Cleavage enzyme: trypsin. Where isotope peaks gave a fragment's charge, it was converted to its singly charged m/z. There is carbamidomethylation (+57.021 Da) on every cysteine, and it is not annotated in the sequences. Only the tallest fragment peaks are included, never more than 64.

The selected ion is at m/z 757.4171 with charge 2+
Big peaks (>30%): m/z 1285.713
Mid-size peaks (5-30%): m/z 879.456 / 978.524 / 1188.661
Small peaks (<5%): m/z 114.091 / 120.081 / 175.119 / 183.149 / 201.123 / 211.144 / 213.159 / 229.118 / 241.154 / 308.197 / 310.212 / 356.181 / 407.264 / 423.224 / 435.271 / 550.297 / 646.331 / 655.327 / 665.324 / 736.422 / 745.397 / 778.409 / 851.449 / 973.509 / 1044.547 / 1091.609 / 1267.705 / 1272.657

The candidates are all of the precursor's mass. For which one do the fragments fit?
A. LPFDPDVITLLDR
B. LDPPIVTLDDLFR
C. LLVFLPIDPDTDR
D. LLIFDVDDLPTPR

Answer: B
Count of matched b and y ions: 2 for A, 13 for B, 1 for C and 2 for D.

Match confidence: 0.99
Matched peaks: 175.119 is y1; 435.271 is y3; 550.297 is y4; 665.324 is y5; 778.409 is y6; 879.456 is y7; 978.524 is y8; 1091.609 is y9; 1188.661 is y10; 1285.713 is y11; 229.118 is b2; 423.224 is b4; 736.422 is b7; 1267.705 is y11-H2O; 201.123 is a2; 183.149 is internal-PI-CO; 211.144 is internal-PI; 213.159 is internal-IV; 308.197 is internal-PPI; 310.212 is internal-PIV; 407.264 is internal-PPIV; 120.081 is imm(F)